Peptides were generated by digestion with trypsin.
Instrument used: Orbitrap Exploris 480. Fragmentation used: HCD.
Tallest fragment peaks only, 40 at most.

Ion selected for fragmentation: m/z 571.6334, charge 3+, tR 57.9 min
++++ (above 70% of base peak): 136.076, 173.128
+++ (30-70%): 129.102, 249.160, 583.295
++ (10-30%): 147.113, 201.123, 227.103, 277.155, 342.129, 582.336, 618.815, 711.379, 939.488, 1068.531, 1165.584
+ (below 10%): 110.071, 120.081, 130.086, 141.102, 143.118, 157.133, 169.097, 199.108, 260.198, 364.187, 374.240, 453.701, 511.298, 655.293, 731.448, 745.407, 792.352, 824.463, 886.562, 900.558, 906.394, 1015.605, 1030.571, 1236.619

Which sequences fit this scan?
SLYIAPEDLEAHNIK
Confidence: high, 99%
Other candidates: nothing close

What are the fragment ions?
173.128,a(2)
136.076,imm. Y
583.295,y(10)^2+
249.160,int LY-CO
129.102,y(1)-H2O
201.123,b(2)
277.155,int LY
1165.584,y(10)
939.488,y(8)
618.815,y(11)^2+
147.113,y(1)
342.129,int PED
1068.531,y(9)
711.379,y(6)
582.336,y(5)
227.103,int PE
511.298,y(4)
199.108,int PE-CO
364.187,b(3)
110.071,imm. H
824.463,y(7)
1236.619,y(11)
130.086,y(1)-NH3
141.102,int AP-CO
374.240,y(3)
169.097,int AP
260.198,y(2)
655.293,int PEDLEA

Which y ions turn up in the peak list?
y1, y2, y3, y4, y5, y6, y7, y8, y9, y10 and y11.